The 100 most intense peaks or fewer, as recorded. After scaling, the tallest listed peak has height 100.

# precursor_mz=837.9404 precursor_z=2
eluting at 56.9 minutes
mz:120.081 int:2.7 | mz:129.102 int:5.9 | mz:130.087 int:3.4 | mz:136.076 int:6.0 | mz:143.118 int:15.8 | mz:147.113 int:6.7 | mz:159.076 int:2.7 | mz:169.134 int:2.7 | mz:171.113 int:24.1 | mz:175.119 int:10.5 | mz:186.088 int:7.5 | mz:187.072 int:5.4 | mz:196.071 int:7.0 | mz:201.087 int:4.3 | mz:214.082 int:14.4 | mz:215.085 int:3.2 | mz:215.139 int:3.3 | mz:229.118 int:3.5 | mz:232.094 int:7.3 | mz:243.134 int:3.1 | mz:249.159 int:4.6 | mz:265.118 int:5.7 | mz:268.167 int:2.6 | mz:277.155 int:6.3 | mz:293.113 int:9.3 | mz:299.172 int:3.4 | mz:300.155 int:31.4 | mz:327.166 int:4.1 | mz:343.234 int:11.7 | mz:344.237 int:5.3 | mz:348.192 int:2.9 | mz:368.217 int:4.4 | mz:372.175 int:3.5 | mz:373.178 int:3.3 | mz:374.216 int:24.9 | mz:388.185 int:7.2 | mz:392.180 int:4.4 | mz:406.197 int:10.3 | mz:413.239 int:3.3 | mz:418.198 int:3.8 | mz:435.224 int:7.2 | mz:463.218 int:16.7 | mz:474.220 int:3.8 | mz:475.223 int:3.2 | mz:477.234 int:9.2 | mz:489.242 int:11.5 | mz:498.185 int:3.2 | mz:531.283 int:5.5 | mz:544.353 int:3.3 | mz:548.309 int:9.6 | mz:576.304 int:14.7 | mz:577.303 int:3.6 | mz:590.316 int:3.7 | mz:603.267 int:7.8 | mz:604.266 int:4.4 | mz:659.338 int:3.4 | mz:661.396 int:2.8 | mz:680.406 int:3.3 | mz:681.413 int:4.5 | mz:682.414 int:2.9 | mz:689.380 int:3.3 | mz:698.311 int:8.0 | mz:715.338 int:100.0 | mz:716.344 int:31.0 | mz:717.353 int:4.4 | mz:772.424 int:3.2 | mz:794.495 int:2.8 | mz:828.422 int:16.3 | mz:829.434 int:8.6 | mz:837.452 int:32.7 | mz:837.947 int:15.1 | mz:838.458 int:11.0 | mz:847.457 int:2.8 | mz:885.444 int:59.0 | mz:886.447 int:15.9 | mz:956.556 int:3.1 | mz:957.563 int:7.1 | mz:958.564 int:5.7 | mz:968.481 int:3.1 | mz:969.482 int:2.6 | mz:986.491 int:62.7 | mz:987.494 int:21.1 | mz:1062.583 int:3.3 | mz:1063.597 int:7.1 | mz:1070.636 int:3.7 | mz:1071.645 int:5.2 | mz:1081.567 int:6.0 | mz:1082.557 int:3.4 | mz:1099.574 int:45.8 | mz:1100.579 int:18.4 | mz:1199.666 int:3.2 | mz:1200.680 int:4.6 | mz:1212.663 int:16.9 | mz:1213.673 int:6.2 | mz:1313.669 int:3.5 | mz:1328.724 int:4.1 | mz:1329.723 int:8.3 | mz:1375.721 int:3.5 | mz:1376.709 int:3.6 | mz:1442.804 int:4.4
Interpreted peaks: 175.119 -> y1, 374.216 -> y3, 489.242 -> y4, 715.338 -> y6, 828.422 -> y7, 885.444 -> y8, 986.491 -> y9, 1099.574 -> y10, 1212.663 -> y11, 1375.721 -> y12, 171.113 -> b2, 300.155 -> b3, 463.218 -> b4, 576.304 -> b5, 847.457 -> b8, 698.311 -> y6-NH3, 406.197 -> y7-NH3^2, 968.481 -> y9-H2O, 1081.567 -> y10-H2O, 1082.557 -> y10-NH3, 772.424 -> b7-H2O, 143.118 -> a2, 435.224 -> a4, 548.309 -> a5, 159.076 -> TG internal, 187.072 -> DA internal, 215.139 -> LT internal, 229.118 -> VE internal, 249.159 -> YL-CO internal, 265.118 -> EY-CO internal, 268.167 -> GIP internal, 277.155 -> YL internal, 293.113 -> EY internal, 392.180 -> VEY internal, 136.076 -> imm. Y, 577.303 -> b5 iso1, 716.344 -> y6 iso1, 717.353 -> y6 iso2, 886.447 -> y8 iso1, 969.482 -> y9-H2O iso1, 987.494 -> y9 iso1, 1100.579 -> y10 iso1, 1213.673 -> y11 iso1
Candidates:
- AVEYLLTGIPEDAQR, 99%
Precursor mass error: +2.3 ppm
Measured neutral mass: 1673.866 Da
Order not shown by the fragments: A1-V2, P10-E11, A13-Q14

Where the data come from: Sample source (organism): Verticillium dahliae JR2. Experimental condition: strain: JR2; material: mycelium; medium: simulated xylem medium (liquid); time: 2 days. Proteins were subjected to digestion with trypsin. Acquisition: HCD on Q Exactive HF.